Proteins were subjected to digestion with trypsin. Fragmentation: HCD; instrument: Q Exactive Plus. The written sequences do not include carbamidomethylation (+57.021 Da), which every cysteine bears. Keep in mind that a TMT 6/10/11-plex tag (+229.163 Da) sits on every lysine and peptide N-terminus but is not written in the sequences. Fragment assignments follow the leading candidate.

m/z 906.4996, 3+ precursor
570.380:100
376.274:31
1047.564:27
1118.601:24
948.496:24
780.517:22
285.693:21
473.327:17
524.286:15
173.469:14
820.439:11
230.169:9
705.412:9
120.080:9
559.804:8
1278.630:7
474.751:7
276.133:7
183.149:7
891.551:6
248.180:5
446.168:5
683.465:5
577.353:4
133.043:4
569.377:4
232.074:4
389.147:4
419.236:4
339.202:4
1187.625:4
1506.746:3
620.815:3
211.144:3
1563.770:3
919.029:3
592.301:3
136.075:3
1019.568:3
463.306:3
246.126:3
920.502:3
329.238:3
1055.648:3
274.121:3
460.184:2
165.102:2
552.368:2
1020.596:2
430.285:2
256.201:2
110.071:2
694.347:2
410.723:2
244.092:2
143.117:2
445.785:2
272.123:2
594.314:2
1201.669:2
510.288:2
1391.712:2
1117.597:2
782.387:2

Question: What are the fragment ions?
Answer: y1 +K (376.27), y2 +P (473.33), y3 +P (570.38), y3²⁺ (285.69), y4 +I (683.47), y5 +P (780.52), y7 +FQ (1055.65), b1 +V (329.24), b2 +T (430.29), b3 +F (577.35), b4 +Q (705.41), b5 +D (820.44), b6 +Q (948.50), b7 +V (1047.56), b8 +A (1118.60), b9 +C (1278.63), b10 +L (1391.71), b11 +D (1506.75), b12 +G (1563.77), y3-H2O (552.37), y6-NH3 (891.55), a6 (920.50), a7 (1019.57), int. PI-CO (183.15), int. PI (211.14), int. AC (232.07), int. QD (244.09), int. CL-CO (246.13), int. DGV (272.12), int. CL (274.12), int. FQ (276.13), int. QPI (339.20), int. CLD (389.15), int. CLDG (446.17), int. ACLD (460.18), Imm-F (120.08), Imm-C(cam) (133.04), intact tag (230.17)

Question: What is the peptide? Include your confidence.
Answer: VTFQDQVACLDGVFQPIPPK
Confidence: 90%
Next best: none found